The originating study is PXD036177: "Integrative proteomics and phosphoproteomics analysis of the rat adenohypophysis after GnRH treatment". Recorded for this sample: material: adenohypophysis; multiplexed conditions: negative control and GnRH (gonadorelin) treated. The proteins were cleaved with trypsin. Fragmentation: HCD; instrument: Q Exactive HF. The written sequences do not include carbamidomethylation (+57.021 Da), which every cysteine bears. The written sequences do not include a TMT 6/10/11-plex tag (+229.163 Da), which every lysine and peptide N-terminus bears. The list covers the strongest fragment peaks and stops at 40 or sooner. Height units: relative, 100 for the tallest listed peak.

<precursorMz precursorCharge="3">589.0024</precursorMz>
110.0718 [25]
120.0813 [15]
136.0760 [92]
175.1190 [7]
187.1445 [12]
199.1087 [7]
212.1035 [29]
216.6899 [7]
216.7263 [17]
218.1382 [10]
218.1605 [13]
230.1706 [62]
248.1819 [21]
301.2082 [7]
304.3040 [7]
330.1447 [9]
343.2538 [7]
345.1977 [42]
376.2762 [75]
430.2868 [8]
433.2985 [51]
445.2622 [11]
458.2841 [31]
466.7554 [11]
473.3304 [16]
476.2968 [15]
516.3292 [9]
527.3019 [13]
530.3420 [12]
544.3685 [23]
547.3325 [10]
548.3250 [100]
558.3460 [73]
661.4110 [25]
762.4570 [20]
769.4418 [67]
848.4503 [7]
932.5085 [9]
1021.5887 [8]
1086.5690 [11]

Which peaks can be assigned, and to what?
136.0760 (immonium Y), 212.1035 (internal-PN), 230.1706 (tag ion), 301.2082 (b1), 376.2762 (y1), 433.2985 (y2), 445.2622 (b3), 548.3250 (y3), 558.3460 (b4), 661.4110 (y4), 762.4570 (y5), 769.4418 (b6), 932.5085 (b7)

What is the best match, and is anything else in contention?
AGSLPNYATIN(deam)GK
Estimated confidence: confident